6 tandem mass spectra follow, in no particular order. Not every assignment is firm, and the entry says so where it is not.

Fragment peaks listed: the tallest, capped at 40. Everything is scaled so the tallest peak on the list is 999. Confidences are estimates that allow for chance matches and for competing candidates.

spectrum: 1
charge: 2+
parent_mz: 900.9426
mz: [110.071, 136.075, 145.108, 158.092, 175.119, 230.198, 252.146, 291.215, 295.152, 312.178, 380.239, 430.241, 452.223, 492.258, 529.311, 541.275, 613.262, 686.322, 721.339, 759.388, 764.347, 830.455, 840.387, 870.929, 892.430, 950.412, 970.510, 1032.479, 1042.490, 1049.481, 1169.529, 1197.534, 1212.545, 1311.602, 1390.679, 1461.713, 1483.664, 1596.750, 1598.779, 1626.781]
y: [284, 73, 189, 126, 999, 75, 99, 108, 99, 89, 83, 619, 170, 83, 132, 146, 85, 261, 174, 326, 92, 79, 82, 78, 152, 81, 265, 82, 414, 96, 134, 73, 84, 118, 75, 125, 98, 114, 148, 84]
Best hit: [iTRAQ4plex]-LGDVYVNDAFGTAHR + a sodium ion in place of a proton (+21.982 Da) (site open)
Reliability: 40%
Precursor neutral mass: 1799.871 Da
Identified fragments: 110.071 imm. H | 136.075 imm. Y | 145.108 intact tag | 158.092 y1-NH3+ | 175.119 y1+ | 230.198 a1+ | 295.152 y2-NH3+ | 312.178 y2+ | 430.241 b3+ | 529.311 b4+ | 541.275 y5+ | 686.322 y12++ | 759.388 y7+ | 892.430 precursor-NH3++ | 1042.490 b8+ | 1626.781 b14+

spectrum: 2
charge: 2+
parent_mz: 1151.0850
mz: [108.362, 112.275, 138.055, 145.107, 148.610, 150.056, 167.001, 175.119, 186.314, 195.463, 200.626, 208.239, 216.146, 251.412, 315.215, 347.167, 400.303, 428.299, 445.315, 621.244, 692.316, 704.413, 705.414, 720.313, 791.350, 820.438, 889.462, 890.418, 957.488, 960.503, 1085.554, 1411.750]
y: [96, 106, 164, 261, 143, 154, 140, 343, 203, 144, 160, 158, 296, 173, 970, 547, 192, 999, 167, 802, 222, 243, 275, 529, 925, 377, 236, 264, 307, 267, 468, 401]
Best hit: [iTRAQ4plex]-SN[Deamidated]C[Carbamidomethyl]NVAVINVGAPAAGMNAAVR
Reliability: 80%
Not ruled out: [iTRAQ4plex]-SNC[Carbamidomethyl]N[Deamidated]VAVINVGAPAAGMNAAVR (10%)
The peaks do not settle the modification site.
Precursor neutral mass: 2300.155 Da
Identified fragments for the first candidate: 175.119 y1+ | 347.167 b2+ | 621.244 b4+ | 692.316 a5+ | 720.313 b5+ | 791.350 b6+ | 890.418 b7+ | 957.488 y10+ | 1085.554 y12+ | 1411.750 y15+

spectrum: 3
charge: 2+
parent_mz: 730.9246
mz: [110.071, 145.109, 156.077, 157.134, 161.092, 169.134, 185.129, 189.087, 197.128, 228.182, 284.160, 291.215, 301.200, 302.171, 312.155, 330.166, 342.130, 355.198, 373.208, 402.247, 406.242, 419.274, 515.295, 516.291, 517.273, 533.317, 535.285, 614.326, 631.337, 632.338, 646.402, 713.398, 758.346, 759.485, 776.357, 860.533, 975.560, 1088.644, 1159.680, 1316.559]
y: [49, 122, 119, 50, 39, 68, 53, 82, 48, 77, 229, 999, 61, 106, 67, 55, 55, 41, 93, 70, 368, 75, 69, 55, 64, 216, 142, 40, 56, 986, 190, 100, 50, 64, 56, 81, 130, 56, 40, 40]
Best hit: TSIAIDTIINQK[iTRAQ4plex]
Reliability: 99%
Calculated monoisotopic mass: 1459.8368 Da | Mass error: -1.5 ppm | Intensity explained: 54% | Bond coverage: 10 of 11 | Precursor neutral mass: 1459.835 Da | Residues whose order the peaks leave open: T1-S2
Identified fragments: 145.109 intact tag | 157.134 int(IA-CO) | 161.092 a2+ | 185.129 int(IA) | 189.087 b2+ | 284.160 b3-H2O+ | 291.215 y1+ | 302.171 b3+ | 312.155 int(IDT-H2O) | 330.166 int(IDT) | 355.198 b4-H2O+ | 373.208 b4+ | 402.247 y2-NH3+ | 419.274 y2+ | 516.291 y3-NH3+ | 533.317 y3+ | 646.402 y4+ | 759.485 y5+ | 860.533 y6+ | 975.560 y7+ | 1088.644 y8+ | 1159.680 y9+

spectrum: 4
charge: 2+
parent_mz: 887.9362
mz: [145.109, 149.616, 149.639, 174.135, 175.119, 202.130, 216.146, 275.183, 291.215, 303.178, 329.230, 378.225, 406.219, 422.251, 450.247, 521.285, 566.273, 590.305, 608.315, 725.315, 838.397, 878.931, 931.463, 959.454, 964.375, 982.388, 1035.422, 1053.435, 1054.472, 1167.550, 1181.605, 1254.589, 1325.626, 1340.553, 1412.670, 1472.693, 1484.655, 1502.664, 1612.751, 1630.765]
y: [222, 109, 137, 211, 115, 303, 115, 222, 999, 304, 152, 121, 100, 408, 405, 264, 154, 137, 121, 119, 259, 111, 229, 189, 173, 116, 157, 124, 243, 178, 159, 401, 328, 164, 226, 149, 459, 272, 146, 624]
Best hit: [iTRAQ4plex]-GTFASLSELHC[Carbamidomethyl]DK[iTRAQ4plex] and a sodium ion in place of a proton (+21.982 Da), position not fixed by the fragments
Reliability: 90%
Precursor neutral mass: 1773.858 Da
Identified fragments: 145.109 intact tag | 174.135 a1+ | 202.130 b1+ | 275.183 a2+ | 291.215 y1+ | 303.178 b2+ | 422.251 a3+ | 450.247 b3+ | 521.285 b4+ | 566.273 y3+ | 590.305 b5-H2O+ | 608.315 b5+ | 878.931 precursor-H2O++ | 931.463 a8+ | 959.454 b8+ | 1054.472 y7+ | 1167.550 y8+ | 1254.589 y9+ | 1325.626 y10+ | 1472.693 y11+ | 1484.655 b12+

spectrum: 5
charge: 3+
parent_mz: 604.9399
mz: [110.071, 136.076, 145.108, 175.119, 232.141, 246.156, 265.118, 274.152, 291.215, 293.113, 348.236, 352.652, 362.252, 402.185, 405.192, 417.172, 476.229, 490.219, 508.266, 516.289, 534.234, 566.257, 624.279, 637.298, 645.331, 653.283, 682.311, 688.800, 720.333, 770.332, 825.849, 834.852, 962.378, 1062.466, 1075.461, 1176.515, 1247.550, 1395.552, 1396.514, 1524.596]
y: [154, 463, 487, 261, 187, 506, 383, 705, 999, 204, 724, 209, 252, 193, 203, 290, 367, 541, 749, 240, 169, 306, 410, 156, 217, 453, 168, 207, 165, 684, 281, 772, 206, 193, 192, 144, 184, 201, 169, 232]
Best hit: [iTRAQ4plex]-EYEATLEEC[Carbamidomethyl]C[Carbamidomethyl]AK[iTRAQ4plex] plus a sodium ion in place of a proton (+21.982 Da), site not determined
Reliability: 90%
Precursor neutral mass: 1811.798 Da
Identified fragments: 136.076 imm. Y | 145.108 intact tag | 246.156 a1+ | 265.118 int(YE-CO) | 274.152 b1+ | 291.215 y1+ | 293.113 int(YE) | 362.252 y2+ | 417.172 y5++ | 566.257 b3+ | 624.279 y9++ | 637.298 b4+ | 682.311 y4+ | 688.800 y10++ | 720.333 b5-H2O+ | 770.332 y11++ | 962.378 y6+ | 1075.461 y7+ | 1176.515 y8+ | 1247.550 y9+

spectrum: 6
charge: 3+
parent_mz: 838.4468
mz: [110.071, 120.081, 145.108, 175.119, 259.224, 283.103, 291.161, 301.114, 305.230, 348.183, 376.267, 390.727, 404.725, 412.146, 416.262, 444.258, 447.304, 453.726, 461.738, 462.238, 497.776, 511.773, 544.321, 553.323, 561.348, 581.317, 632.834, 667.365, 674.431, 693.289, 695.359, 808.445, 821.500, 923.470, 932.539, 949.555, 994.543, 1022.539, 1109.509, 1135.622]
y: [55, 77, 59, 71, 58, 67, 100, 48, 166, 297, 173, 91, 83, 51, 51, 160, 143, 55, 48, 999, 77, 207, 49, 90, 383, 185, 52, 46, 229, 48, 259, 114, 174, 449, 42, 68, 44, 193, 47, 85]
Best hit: no reliable match
Precursor neutral mass: 2512.319 Da

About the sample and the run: Species: Mus musculus. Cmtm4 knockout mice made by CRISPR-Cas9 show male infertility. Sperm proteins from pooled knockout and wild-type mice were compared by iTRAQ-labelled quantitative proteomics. Experimental condition: material: sperm; itraq mix: Cmtm4 knockout and wild type. Proteins were digested with trypsin. The spectra were recorded on Q Exactive.